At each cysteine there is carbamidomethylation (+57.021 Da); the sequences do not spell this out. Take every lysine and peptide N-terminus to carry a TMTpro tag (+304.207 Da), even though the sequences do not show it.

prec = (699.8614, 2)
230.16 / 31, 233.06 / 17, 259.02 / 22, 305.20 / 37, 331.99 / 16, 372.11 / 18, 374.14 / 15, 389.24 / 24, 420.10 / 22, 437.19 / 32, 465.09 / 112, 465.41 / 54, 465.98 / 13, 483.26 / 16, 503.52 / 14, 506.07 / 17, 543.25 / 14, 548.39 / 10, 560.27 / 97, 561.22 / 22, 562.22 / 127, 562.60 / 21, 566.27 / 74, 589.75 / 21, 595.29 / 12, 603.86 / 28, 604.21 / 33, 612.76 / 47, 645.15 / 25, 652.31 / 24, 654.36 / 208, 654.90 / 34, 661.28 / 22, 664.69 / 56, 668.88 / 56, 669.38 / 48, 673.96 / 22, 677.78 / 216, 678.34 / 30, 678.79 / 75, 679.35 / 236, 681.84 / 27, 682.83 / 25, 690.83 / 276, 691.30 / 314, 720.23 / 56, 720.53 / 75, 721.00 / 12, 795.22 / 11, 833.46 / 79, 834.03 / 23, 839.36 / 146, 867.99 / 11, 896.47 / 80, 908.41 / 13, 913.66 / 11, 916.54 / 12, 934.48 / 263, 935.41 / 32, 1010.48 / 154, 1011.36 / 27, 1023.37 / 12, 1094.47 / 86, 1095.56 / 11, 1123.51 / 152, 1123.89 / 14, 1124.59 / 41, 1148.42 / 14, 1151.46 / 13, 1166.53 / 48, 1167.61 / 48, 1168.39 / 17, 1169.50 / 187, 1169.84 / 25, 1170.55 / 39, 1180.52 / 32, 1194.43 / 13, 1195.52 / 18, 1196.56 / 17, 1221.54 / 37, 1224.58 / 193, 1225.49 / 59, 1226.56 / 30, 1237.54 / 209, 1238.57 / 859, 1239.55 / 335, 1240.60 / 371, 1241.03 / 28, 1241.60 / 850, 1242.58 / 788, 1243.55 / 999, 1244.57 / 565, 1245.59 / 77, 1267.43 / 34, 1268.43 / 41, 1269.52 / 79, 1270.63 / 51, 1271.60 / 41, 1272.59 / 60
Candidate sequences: {"CTLCGNLTR": 0.99}
Calculated monoisotopic mass: 1397.7080 Da
Residues the ladder does not order: none
Labelled peaks: 389.24 -> y3 | 560.27 -> y5 | 720.23 -> y6 | 833.46 -> y7 | 934.48 -> y8 | 465.09 -> b1 | 566.27 -> b2 | 679.35 -> b3 | 839.36 -> b4 | 896.47 -> b5 | 1010.48 -> b6 | 1123.51 -> b7 | 1224.58 -> b8 | 259.02 -> y2-NH3 | 661.28 -> b3-H2O | 437.19 -> a1 | 691.30 -> precursor-H2O++ | 561.22 -> y5 M+1 | 935.41 -> y8 M+1 | 1011.36 -> b6 M+1 | 1225.49 -> b8 M+1

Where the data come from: Sample organism: Streptomyces formicae. Conditions of this sample: material: whole-cell biomass; medium: SFM agar; time: 5 days growth. The digestion used trypsin. Peptides were fragmented with CID and the spectra were recorded on Orbitrap Eclipse. Fragment tolerance: 0.5 m/z.